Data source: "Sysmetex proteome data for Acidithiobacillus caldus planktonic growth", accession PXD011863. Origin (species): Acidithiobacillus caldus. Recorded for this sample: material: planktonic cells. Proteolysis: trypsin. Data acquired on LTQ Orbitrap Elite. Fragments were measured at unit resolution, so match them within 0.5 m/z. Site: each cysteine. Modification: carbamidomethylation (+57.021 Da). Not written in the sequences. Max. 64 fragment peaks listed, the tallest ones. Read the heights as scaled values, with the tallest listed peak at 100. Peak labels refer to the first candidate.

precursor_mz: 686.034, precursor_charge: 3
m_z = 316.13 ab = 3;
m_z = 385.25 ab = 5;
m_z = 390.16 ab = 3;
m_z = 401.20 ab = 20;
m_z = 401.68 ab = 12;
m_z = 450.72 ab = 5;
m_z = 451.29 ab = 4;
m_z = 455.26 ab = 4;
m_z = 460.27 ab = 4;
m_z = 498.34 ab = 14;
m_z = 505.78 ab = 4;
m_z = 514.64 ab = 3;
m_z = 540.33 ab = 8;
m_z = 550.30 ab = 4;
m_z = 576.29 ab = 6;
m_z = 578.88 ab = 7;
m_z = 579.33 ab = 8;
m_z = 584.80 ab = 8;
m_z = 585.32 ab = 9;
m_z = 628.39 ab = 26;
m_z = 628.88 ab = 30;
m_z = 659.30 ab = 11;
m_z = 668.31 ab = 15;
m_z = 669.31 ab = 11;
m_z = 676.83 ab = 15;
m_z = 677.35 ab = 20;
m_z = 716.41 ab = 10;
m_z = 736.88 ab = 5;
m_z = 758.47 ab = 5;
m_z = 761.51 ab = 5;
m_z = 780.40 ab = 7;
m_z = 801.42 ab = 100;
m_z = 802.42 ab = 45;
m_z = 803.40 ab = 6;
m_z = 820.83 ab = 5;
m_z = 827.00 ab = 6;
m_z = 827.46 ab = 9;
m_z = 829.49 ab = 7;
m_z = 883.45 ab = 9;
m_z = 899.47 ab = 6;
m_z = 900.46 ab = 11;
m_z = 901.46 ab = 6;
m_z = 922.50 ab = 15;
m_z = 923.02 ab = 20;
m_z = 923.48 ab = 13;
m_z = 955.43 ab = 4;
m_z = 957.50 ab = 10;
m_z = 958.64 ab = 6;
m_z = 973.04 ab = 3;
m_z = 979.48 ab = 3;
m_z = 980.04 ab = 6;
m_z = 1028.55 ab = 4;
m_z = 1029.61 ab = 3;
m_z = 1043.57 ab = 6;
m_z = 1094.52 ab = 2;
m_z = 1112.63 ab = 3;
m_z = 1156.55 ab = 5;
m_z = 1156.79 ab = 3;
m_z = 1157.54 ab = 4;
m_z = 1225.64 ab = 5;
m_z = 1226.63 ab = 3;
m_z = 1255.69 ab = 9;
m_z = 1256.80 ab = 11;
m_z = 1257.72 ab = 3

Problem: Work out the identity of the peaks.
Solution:
* 390.16 = y3+ +QDK
* 576.29 = y4+ +W
* 801.42 = y6+ +PQ
* 401.20 = y6++
* 900.46 = y7+ +V
* 450.72 = y7++
* 550.30 = y9++ +AQ
* 922.50 = y16++
* 385.25 = b4+
* 498.34 = b5+ +L
* 585.32 = b6+ +S
* 716.41 = b7+ +M
* 829.49 = b8+ +L
* 957.50 = b9+ +Q
* 1156.55 = b11+ +AQ
* 578.88 = b11++
* 1255.69 = b12+ +V
* 628.39 = b12++
* 677.35 = b13++ +P
* 883.45 = y7-NH3+
* 827.46 = y14-H2O++
* 802.42 = y6+ isotope
* 901.46 = y7+ isotope
* 958.64 = b9+ isotope

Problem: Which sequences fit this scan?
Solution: VITALSMLQAQVPQWQDK
Est. probability: 0.99
Alternatives: none